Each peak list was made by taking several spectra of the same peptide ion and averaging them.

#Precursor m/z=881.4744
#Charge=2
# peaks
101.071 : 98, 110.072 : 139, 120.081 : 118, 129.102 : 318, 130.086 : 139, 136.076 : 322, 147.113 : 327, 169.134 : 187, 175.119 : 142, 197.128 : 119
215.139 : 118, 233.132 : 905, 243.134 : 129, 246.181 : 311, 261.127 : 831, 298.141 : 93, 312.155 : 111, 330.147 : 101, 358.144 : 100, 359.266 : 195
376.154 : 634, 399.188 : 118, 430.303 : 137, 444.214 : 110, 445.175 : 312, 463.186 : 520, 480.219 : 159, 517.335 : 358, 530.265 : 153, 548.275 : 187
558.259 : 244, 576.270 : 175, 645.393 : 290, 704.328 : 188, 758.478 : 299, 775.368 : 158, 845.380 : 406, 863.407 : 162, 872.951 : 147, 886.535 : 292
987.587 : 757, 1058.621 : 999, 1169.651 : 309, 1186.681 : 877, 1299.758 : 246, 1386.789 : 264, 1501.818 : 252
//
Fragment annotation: 1058.621 = y10, 233.132 = a2, 1186.681 = y11, 261.127 = b2, 987.587 = y9, 376.154 = b3, 463.186 = b4, 517.335 = y5, 147.113 = y1, 129.102 = y1-H2O, 445.175 = b4-H2O, 246.181 = y2, 1169.651 = y11-NH3, 758.478 = y7, 886.535 = y8, 645.393 = y6, 1386.789 = y13, 1501.818 = y14, 1299.758 = y12, 558.259 = b5-H2O, 359.266 = y3, 704.328 = b6, 548.275 = a5, 576.270 = b5, 775.368 = b7, 130.086 = y1-NH3, 430.303 = y4, 197.128 = b2-CH4SO, 399.188 = b4-CH4SO, 312.155 = b3-CH4SO, 444.214 = int(DSLQ), 358.144 = b3-H2O, 101.071 = imm. Q
Likeliest peptide: M[Oxidation]LDSLQATQLQSAIVK, 99%
Calculated mass: 1760.9342 Da | Explained intensity: 82% | Bonds covered: 14 of 15

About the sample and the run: Taxonomy: Escherichia coli. Fragmentation mode: HCD.